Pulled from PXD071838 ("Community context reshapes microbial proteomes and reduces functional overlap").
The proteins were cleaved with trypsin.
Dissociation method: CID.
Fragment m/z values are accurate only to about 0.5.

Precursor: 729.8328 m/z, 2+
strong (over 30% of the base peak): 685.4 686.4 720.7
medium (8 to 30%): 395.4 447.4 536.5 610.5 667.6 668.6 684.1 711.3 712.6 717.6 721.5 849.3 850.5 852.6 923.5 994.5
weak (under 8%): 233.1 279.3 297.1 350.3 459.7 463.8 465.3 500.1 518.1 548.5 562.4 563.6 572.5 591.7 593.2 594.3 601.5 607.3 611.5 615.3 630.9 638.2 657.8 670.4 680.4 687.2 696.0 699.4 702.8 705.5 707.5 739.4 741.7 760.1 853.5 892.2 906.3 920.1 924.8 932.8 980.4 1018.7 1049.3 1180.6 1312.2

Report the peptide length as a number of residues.
Length: 12 residues.

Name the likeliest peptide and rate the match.
YDADAALEYWNK (prob. 99%)

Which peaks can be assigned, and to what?
b2+ (279.3), b3+ (350.3), y3+ (447.4), b4+ (465.3), b5+ (536.5), b6+ (607.3), y4+ (610.5), y4+ isotope (611.5), parent-H2O++ (720.7), y5+ (739.4), b8+ (849.3), y6+ (852.6), y6+ isotope (853.5), y7+ (923.5), y8+ or b9-H2O+ (994.5)

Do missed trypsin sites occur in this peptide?
None were missed.